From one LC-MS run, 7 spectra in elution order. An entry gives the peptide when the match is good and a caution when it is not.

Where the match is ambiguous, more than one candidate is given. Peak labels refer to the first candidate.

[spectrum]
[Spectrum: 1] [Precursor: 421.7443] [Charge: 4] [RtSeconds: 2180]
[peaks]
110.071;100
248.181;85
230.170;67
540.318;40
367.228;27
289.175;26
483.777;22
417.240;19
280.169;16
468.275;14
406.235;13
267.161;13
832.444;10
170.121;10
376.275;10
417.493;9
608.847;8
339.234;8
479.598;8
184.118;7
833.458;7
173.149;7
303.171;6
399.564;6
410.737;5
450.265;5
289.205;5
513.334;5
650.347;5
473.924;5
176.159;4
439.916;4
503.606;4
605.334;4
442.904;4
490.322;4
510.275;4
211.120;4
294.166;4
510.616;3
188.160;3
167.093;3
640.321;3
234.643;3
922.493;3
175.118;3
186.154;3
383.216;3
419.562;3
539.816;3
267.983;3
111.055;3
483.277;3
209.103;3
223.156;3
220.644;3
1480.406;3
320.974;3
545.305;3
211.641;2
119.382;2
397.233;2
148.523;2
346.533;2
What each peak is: nothing assigned
Best candidate: none found

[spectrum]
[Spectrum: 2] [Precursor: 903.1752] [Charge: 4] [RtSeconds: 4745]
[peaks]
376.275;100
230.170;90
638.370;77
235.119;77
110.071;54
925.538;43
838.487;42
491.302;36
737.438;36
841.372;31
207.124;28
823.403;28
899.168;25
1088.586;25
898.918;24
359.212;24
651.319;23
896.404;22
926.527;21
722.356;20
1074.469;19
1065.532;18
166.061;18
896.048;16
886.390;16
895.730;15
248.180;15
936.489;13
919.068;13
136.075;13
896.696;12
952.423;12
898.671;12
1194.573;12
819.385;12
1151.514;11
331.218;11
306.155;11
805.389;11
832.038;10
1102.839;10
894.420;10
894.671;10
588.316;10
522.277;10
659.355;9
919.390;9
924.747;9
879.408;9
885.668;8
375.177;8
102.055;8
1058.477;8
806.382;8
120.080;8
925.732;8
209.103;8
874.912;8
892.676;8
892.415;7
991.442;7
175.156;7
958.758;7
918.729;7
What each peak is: nothing assigned
Best candidate: no confident match

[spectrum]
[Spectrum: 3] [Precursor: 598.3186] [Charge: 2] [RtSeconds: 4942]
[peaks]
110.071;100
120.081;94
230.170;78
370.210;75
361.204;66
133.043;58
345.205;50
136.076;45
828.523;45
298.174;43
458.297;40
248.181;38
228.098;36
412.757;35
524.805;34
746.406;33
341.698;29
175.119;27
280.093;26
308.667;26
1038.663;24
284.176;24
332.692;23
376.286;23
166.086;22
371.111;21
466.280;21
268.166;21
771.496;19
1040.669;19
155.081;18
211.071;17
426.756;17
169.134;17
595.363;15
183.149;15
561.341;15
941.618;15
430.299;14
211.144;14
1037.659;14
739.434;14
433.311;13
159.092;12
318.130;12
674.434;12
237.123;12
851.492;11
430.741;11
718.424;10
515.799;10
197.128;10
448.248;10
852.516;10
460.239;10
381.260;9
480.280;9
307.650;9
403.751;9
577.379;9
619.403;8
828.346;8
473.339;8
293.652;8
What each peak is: nothing assigned
Best candidate: unknown

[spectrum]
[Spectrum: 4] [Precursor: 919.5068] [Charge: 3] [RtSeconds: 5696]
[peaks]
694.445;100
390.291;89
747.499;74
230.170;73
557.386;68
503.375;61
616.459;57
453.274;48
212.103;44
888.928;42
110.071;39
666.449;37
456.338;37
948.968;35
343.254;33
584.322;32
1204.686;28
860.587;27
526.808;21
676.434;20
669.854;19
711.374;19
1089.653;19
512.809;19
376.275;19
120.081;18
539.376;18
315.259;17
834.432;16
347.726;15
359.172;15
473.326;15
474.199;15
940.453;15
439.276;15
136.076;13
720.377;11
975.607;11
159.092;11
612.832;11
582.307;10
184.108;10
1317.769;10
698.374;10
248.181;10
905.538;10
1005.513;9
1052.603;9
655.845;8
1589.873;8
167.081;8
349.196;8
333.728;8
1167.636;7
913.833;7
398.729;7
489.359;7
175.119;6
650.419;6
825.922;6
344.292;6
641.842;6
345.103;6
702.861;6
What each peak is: nothing assigned
Best candidate: unidentified

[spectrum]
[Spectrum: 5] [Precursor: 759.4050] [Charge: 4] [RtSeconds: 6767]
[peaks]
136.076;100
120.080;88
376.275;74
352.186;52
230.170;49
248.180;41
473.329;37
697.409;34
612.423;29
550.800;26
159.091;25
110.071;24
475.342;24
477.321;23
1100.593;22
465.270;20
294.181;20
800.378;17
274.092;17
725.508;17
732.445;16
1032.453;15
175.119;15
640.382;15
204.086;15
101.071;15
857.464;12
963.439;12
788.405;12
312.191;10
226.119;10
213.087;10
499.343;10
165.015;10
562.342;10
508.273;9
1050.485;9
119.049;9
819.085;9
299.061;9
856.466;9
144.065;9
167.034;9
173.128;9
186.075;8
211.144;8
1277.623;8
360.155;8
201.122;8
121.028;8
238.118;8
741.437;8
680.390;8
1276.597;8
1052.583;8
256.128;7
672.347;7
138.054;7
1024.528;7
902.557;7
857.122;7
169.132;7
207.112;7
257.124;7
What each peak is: nothing assigned
Best candidate: unidentified

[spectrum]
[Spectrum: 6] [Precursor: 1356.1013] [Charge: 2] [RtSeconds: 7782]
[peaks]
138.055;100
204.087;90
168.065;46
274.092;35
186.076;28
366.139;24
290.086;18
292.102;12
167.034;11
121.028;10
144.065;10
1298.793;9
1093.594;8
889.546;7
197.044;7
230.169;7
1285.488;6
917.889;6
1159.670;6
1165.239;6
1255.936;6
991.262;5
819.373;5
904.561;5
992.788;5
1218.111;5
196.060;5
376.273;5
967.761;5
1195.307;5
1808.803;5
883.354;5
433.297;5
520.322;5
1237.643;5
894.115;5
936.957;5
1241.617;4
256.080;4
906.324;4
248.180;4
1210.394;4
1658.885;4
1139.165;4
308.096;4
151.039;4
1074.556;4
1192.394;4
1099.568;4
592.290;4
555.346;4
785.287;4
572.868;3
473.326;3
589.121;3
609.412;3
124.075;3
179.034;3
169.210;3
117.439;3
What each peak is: nothing assigned
Best candidate: no reliable match

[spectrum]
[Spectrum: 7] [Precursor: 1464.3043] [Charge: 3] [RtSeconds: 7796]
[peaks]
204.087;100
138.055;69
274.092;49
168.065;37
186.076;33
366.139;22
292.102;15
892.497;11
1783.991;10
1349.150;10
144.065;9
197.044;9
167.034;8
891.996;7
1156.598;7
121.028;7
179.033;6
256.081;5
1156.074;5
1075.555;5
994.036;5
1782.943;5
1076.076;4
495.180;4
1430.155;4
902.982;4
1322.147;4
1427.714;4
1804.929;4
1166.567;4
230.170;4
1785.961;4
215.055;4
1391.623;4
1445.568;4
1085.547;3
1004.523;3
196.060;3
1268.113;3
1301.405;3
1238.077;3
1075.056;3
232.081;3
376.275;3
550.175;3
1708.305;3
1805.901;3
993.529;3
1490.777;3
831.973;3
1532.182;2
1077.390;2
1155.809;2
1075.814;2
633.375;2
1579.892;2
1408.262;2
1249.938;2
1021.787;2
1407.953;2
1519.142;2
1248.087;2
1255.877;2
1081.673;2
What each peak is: nothing assigned
Best candidate: unknown

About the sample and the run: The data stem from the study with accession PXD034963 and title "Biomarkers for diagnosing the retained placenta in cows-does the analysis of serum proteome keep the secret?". Taxonomy: Bos taurus. Sample conditions: material: serum; time: 12-24 h after calving; mixed groups: retained placenta and physiologic puerperium samples plus pooled internal standard. The digestion used trypsin. Tandem mass spectra were obtained on Q Exactive.